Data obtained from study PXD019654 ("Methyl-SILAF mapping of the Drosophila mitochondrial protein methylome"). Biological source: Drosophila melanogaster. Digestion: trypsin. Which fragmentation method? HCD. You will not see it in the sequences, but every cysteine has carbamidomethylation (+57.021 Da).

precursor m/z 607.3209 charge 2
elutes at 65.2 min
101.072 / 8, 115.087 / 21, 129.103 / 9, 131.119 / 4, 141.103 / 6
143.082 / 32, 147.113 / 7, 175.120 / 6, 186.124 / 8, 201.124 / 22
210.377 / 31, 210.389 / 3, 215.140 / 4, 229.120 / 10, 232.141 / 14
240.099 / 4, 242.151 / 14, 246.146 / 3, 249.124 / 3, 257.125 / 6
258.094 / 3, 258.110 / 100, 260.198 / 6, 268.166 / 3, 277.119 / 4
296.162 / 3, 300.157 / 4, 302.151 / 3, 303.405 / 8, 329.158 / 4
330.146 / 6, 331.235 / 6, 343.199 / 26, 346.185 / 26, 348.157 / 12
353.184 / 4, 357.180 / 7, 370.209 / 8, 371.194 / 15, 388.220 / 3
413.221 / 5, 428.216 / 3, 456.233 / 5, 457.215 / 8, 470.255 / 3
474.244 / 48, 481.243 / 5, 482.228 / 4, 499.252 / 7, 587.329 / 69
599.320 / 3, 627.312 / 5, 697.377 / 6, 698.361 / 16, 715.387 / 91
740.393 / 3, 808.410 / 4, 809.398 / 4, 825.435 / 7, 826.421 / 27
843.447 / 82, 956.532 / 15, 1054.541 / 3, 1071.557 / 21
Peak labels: 175.120: y1+ +R, 232.141: y2+ +G, 346.185: y3+ +N, 474.244: y4+ +Q, 587.329: y5+ +L, 715.387: y6+ +Q, 843.447: y7+ +Q, 956.532: y8+ +L, 1071.557: y9+ +D, 143.082: b2+ +AA, 258.110: b3+ +D, 371.194: b4+ +L, 499.252: b5+ +Q, 627.312: b6+ +Q, 740.393: b7+ +L, 329.158: y3-NH3+, 456.233: y4-H2O+, 457.215: y4-NH3+, 698.361: y6-NH3+, 826.421: y7-NH3+, 470.255: y8-NH3++, 1054.541: y9-NH3+, 240.099: b3-H2O+, 353.184: b4-H2O+, 481.243: b5-H2O+, 482.228: b5-NH3+, 115.087: a2+, 343.199: a4+, 599.320: a6+, 201.124: internal DL-CO, 229.120: internal DL, 242.151: internal LQ, 257.125: internal QQ, 300.157: internal ADL, 357.180: internal DLQ, 370.209: internal LQQ, 428.216: internal ADLQ, 101.072: imm(Q)
Likeliest peptide: AADLQQLQNGR
Confidence: confident
Mods: none
Formula: C49H84N18O18
Precursor mass error: +5.1 ppm
Bond coverage: 9 of 10
Organism: Drosophila melanogaster